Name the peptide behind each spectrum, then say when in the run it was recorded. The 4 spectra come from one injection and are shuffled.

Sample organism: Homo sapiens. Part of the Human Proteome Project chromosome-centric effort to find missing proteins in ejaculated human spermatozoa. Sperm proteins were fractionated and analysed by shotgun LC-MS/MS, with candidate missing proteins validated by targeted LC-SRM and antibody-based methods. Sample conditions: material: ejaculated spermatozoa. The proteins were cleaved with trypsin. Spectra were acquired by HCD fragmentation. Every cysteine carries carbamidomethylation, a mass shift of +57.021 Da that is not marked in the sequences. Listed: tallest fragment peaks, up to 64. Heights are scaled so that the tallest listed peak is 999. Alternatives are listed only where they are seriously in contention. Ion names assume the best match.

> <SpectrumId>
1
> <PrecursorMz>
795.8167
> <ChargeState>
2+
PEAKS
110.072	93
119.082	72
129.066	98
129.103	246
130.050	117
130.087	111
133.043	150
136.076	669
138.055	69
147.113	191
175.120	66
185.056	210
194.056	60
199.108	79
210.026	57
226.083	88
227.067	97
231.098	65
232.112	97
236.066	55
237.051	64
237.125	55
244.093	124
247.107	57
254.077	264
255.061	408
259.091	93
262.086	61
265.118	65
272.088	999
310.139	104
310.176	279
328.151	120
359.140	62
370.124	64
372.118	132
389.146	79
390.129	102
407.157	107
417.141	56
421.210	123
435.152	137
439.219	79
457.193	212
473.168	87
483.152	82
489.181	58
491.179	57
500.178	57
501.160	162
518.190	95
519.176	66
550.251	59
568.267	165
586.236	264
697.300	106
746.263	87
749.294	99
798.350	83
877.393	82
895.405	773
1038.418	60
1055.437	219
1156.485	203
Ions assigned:
mz,ion
147.113,y1
310.176,y2
439.219,y3
568.267,y4
697.300,y5
798.350,y6
895.405,y7
1055.437,y8
1156.485,y9
272.088,b2
435.152,b3
129.103,y1-H2O
130.087,y1-NH3
421.210,y3-H2O
550.251,y4-H2O
877.393,y7-H2O
1038.418,y8-NH3
254.077,b2-H2O
255.061,b2-NH3
417.141,b3-H2O
518.190,b4-H2O
519.176,b4-NH3
130.050,a1
244.093,a2
407.157,a3
199.108,internal PT
231.098,internal TE
237.125,internal YT-CO
247.107,internal YT-H2O
259.091,internal EE
262.086,internal TC
265.118,internal YT
310.139,internal PTE-H2O
328.151,internal PTE
359.140,internal TCP
457.193,internal PTEE
489.181,internal TEEE
586.236,internal PTEEE
749.294,internal PTEEEY
133.043,immonium C(cam)
136.076,immonium Y
Shortlist:
#1 [Acetyl]-DNYTCPTEEEYK, probability 99%
RT: 28.1 min

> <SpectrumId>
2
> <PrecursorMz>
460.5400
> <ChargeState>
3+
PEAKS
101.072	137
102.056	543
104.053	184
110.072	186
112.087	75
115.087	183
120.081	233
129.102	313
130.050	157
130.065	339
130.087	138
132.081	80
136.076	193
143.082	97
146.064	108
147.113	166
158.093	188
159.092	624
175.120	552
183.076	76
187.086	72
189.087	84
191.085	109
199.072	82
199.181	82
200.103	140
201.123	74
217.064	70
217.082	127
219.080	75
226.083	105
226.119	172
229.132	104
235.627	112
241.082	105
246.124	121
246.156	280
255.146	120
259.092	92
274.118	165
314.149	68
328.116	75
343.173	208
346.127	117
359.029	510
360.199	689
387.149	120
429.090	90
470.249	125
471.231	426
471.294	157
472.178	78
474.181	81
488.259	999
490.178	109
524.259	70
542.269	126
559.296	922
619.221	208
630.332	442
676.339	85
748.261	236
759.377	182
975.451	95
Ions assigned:
mz,ion
175.120,y1
246.156,y2
360.199,y3
488.259,y4
559.296,y5
630.332,y6
759.377,y7
975.451,y9
219.080,b2
158.093,y1-NH3
229.132,y2-NH3
343.173,y3-NH3
470.249,y4-H2O
471.231,y4-NH3
542.269,y5-NH3
387.149,b3-H2O
474.181,b4-H2O
191.085,a2
115.087,internal AA-CO
143.082,internal AA
189.087,internal SE-CO
199.072,internal SE-H2O
200.103,internal AQ
217.082,internal SE
241.082,internal EE-H2O
246.124,internal SW-CO
259.092,internal EE
274.118,internal SW
314.149,internal AQN
328.116,internal SEE-H2O
346.127,internal SEE
101.072,immonium Q
102.056,immonium E
104.053,immonium M
112.087,immonium R-NH3
159.092,immonium W
Shortlist:
#1 MSWSEEAAQNAR, probability 99%
RT: 27.4 min

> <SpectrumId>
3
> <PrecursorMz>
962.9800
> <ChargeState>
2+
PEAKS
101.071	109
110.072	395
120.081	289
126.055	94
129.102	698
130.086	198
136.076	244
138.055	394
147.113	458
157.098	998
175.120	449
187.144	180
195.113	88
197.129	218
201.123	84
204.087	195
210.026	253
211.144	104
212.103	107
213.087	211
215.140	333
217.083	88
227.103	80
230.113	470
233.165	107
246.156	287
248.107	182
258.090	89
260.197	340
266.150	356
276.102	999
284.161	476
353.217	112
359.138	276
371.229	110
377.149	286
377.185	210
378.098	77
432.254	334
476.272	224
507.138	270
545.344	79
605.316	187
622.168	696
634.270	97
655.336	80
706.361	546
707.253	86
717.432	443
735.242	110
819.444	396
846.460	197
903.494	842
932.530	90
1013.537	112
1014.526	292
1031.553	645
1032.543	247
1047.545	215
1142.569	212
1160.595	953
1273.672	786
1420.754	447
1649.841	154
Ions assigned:
mz,ion
175.120,y1
246.156,y2
432.254,y4
545.344,y5
717.432,y7
846.460,y8
903.494,y9
1031.553,y10
1160.595,y11
1273.672,y12
1420.754,y13
1649.841,y15
276.102,b2
377.149,b3
1013.537,y10-H2O
1014.526,y10-NH3
1142.569,y11-H2O
258.090,b2-H2O
359.138,b3-H2O
634.270,b5-H2O
248.107,a2
187.144,internal TL-CO
197.129,internal TL-H2O
201.123,internal LS
212.103,internal TQ-H2O
215.140,internal TL
230.113,internal TQ
371.229,internal LSVA
377.185,internal TQF
101.071,immonium Q
120.081,immonium F
Shortlist:
#1 [Carbamyl]-TMTQFLEQGEATLSVAR, probability 99%
RT: 43.9 min

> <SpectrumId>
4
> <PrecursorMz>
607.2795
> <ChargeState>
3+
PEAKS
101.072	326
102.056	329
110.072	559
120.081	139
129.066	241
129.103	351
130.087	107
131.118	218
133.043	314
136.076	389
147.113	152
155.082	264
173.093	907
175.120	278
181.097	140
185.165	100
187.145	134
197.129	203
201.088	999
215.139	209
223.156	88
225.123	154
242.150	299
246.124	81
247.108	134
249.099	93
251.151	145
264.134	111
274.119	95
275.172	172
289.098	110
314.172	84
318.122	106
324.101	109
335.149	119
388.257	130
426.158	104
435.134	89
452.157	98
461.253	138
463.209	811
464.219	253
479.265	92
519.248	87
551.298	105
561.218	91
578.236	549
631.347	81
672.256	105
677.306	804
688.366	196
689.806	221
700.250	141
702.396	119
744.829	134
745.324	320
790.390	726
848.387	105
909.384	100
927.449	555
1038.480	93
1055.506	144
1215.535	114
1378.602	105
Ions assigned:
mz,ion
175.120,y1
335.149,y2
463.209,y3
578.236,y4
677.306,y5
790.390,y6
927.449,y7
1055.506,y8
1215.535,y9
1378.602,y10
689.806,y10++
201.088,b2
314.172,b3
318.122,y2-NH3
1038.480,y8-NH3
519.248,y8-H2O++
744.829,y11-H2O++
745.324,y11-NH3++
173.093,a2
223.156,internal HL-CO
242.150,internal IQ
251.151,internal HL
289.098,internal CQ
324.101,internal YC
426.158,internal CQH
101.072,immonium Q
102.056,immonium E
110.072,immonium H
133.043,immonium C(cam)
136.076,immonium Y
Shortlist:
#1 AEIQYCQHLVDQCR, probability 99%
RT: 26.8 min